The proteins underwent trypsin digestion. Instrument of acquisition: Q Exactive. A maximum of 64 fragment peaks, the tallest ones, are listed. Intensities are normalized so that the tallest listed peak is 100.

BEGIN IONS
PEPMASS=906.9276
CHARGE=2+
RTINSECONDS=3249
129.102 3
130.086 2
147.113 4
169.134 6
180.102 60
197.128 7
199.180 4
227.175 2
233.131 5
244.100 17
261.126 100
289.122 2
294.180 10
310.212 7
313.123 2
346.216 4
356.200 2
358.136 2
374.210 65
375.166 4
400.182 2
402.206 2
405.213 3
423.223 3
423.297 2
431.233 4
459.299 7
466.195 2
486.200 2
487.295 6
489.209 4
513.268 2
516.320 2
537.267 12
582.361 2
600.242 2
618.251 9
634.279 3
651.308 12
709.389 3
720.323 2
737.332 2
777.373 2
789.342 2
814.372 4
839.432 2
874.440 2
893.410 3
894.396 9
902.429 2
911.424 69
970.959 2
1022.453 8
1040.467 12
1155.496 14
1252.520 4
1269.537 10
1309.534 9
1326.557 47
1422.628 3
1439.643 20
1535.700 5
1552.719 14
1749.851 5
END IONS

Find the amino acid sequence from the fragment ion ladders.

With a charge of 2+, the precursor at m/z 906.9276 amounts to 1811.841 Da as a neutral molecule.

Reading the y ions from the C-terminus, with water plus a proton (19.018) as the start:
y1 147.113: +128.095 = K
y2 294.180: +147.067 = F
y3 423.223: +129.043 = E
y4 537.267: +114.044 = N
y5 651.308: +114.041 = N
y6 814.372: +163.064 = Y
y7 911.424: +97.052 = P
y8 1040.467: +129.043 = E
y9 1155.496: +115.029 = D
y10 1269.537: +114.041 = N
y11 1326.557: +57.020 = G
y12 1439.643: +113.086 = L/I
y13 1552.719: +113.076 = L/I
Delta mass, final y ion to intact peptide (MH+): 260.13 = tentatively L/I + M(+15.99), or P + Y, order unknown

Series: b; read from: N-terminus; start: a proton (1.007):
b2 261.126: +260.119 = tentatively L/I + M(+15.99), or P + Y, order unknown
b3 374.210: +113.084 = L/I
b4 487.295: +113.085 = L/I
b? 902.429: +415.134 = a gap (residues unknown)

From these steps alone: {260.119}LLGNDEPYNNEFK. L = Leu or Ile.

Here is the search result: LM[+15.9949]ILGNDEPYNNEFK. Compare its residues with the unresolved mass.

The gap of 260.119 is LM[+15.9949], calculated 260.119.
The whole peptide comes to 1811.840 Da, against 1811.841 measured.

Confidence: confident
Fragment assignments: 261.126 [b_2] | 911.424 [y_7] | 374.210 [b_3] | 1326.557 [y_11] | 1439.643 [y_12] | 1552.719 [y_13] | 1155.496 [y_9] | 1040.467 [y_8] | 651.308 [y_5] | 537.267 [y_4] | 294.180 [y_2] | 1269.537 [y_10] | 894.396 [y_7-NH3] | 1309.534 [y_11-NH3] | 618.251 [PYNNE internal] | 1022.453 [y_8-H2O] | 310.212 [b_3-CH4SO] | 197.128 [b_2-CH4SO] | 459.299 [a_4] | 487.295 [b_4] | 233.131 [a_2] | 1535.700 [y_13-NH3] | 431.233 [M[+15.9949]ILG internal] | 199.180 [IL-CO internal] | 375.166 [PYN internal] | 1252.520 [y_10-NH3] | 814.372 [y_6] | 489.209 [PYNN internal] | 346.216 [a_3] | 147.113 [y_1] | 405.213 [y_3-H2O] | 423.223 [y_3] | 634.279 [y_5-NH3] | 709.389 [b_7-CH4SO] | 893.410 [y_7-H2O] | 129.102 [y_1-H2O] | 1422.628 [y_12-NH3] | 400.182 [LGND internal] | 423.297 [b_4-CH4SO] | 227.175 [IL internal] | 130.086 [y_1-NH3] | 902.429 [b_8] | 356.200 [b_3-H2O] | 358.136 [NNE internal] | 720.323 [y_12 2+]